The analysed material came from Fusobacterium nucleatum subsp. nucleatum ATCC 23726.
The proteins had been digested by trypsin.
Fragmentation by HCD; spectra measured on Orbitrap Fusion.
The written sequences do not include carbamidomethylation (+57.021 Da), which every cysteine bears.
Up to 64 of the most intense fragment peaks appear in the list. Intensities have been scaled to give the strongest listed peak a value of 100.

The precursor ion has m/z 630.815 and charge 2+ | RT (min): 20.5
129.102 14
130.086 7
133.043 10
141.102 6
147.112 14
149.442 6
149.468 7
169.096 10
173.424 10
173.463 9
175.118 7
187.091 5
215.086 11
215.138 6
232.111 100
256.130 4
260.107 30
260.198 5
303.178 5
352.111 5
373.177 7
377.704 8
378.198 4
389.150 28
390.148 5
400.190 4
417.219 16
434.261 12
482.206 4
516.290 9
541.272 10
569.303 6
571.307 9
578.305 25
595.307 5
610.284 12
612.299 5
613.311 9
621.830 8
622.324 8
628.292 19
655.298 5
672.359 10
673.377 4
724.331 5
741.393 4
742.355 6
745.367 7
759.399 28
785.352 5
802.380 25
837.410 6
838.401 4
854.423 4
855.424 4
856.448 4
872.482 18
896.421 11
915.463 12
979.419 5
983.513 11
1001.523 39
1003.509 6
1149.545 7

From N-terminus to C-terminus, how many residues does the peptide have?
Number of residues: 11.

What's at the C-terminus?
It is lysine (K).

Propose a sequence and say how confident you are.
CVEISTHSSLK, probability 99%

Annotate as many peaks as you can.
mz,ion
129.102,y1-H2O
130.086,y1-NH3
133.043,a1
147.112,y1
232.111,a2
260.107,b2
260.198,y2
389.150,b3
434.261,y4
672.359,y6
741.393,y7-H2O
759.399,y7
872.482,y8
983.513,y9-H2O
1001.523,y9

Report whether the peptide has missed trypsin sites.
Missed sites: 0.

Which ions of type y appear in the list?
y1, y2, y4, y6, y7, y8 and y9.

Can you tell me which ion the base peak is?
m/z 232.111 is due to a2, that is, the first 2 residues (CV), charge 1+, minus CO.

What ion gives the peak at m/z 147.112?
Peak m/z 147.112 -> y1: the last residue (K), charge 1+.